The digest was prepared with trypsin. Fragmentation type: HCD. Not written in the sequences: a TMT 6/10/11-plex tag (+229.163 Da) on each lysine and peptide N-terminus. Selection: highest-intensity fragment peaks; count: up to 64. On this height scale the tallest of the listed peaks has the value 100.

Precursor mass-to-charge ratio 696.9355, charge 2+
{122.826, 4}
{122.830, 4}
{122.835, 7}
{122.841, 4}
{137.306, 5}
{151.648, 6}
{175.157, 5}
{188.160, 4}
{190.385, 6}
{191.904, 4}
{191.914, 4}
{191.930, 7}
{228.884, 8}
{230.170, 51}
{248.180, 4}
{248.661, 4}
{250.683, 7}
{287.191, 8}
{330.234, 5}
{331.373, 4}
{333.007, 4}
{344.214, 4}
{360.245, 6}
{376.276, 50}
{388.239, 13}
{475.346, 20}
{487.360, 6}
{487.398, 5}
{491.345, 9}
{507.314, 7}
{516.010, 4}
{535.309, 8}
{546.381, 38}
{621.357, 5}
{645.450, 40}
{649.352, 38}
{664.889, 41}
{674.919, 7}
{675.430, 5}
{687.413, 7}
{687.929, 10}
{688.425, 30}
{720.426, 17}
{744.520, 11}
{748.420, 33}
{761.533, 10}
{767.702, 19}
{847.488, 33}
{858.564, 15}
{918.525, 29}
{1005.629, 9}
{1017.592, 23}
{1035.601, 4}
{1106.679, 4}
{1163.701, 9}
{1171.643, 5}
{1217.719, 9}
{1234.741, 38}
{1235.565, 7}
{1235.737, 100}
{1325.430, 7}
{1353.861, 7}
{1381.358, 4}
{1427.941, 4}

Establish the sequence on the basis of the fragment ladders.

The precursor's neutral mass is 1391.856 Da, given m/z 696.9355 and charge 2+.

y-ion ladder, read starting at the C-terminus, from H2O plus a proton (19.018):
y1 376.276: +357.258 = K(+229.16)
y2 475.346: +99.070 = V
y3 546.381: +71.035 = A
y4 645.450: +99.069 = V
y5 744.520: +99.070 = V
y6 858.564: +114.044 = N
y7 1005.629: +147.065 = F
y8 1106.679: +101.050 = T
Last y ion to MH+: 286.18 = G with the terminal +229.16

b series, N-terminal residue first, counted from a proton (1.007):
b1 287.191: +286.184 = G with the terminal +229.16
b2 388.239: +101.048 = T
b3 535.309: +147.070 = F
b4 649.352: +114.043 = N
b5 748.420: +99.068 = V
b6 847.488: +99.068 = V
b7 918.525: +71.037 = A
b8 1017.592: +99.067 = V
Spacing between the final b ion and MH+ minus water: 357.26 = K(+229.16)

Matched to GTFNVVAVK, 1391.854 Da calc.

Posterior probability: 99%
Explained peaks: 376.276 -> y1, 475.346 -> y2, 546.381 -> y3, 645.450 -> y4, 744.520 -> y5, 858.564 -> y6, 1005.629 -> y7, 1106.679 -> y8, 287.191 -> b1, 388.239 -> b2, 535.309 -> b3, 649.352 -> b4, 748.420 -> b5, 847.488 -> b6, 918.525 -> b7, 1017.592 -> b8, 360.245 -> a2, 507.314 -> a3, 621.357 -> a4, 720.426 -> a5, 687.929 -> parent-H2O(2+), 688.425 -> parent-NH3(2+), 230.170 -> cleaved tag